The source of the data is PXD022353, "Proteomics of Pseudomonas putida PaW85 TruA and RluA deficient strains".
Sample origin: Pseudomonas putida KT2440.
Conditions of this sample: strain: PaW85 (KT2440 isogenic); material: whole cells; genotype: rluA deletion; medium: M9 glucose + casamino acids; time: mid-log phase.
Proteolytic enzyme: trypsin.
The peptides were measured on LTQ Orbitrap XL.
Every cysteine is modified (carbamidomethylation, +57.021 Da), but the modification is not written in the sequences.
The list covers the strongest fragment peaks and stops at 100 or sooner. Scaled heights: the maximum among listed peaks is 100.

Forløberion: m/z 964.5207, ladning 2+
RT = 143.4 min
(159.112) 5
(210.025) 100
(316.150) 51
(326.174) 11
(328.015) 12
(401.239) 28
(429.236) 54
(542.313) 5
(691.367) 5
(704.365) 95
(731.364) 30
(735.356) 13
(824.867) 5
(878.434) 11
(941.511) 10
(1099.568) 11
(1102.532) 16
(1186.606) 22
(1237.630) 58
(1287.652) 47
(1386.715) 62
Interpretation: LSDLIVTSSAHIETLNSK 90%
Mods: none | Calculated mass: 1927.0262 Da | Precursor error: +0.3 ppm | Share of listed intensity explained: 45% | Protein match: Methyl-accepting chemotaxis protein McpG (mcpG, Q88N45) | Position in protein: 433-450 | Organism: Pseudomonas putida | Order not shown by the fragments: L1-D3, S9-A10, H11-I12, E13-K18
Assignments: 691.367: y6, 941.511: y8, 1099.568: y10, 1186.606: y11, 1287.652: y12, 1386.715: y13, 316.150: b3, 429.236: b4, 542.313: b5, 401.239: a4